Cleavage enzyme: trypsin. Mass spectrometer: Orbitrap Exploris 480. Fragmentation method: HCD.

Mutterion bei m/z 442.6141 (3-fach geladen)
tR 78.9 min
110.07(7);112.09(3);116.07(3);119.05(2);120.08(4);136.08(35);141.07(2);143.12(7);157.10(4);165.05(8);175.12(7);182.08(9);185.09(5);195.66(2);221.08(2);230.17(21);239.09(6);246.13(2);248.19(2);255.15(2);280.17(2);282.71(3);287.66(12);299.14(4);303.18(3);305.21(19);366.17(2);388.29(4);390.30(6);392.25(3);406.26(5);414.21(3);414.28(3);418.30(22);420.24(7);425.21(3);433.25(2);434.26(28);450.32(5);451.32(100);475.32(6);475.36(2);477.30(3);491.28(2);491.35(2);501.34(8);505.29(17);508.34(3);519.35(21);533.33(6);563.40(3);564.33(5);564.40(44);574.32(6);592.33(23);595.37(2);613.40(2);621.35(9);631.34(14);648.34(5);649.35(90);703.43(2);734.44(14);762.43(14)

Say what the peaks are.
451.32 y_1, 564.40 y_2, 282.71 y_2²⁺, 434.26 b_1, 505.29 b_2, 592.33 b_3, 649.35 b_4, 762.43 b_5, 574.32 b_3-H2O, 631.34 b_4-H2O, 406.26 a_1, 477.30 a_2, 564.33 a_3, 621.35 a_4, 734.44 a_5, 305.21 tag ion

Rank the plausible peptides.
[TMTpro]-EASGILK[TMTpro] (0.98)

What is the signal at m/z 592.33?
m/z 592.33 is identified as b_3, representing the first 3 residues (EAS), charge 1+.

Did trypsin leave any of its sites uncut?
There are none.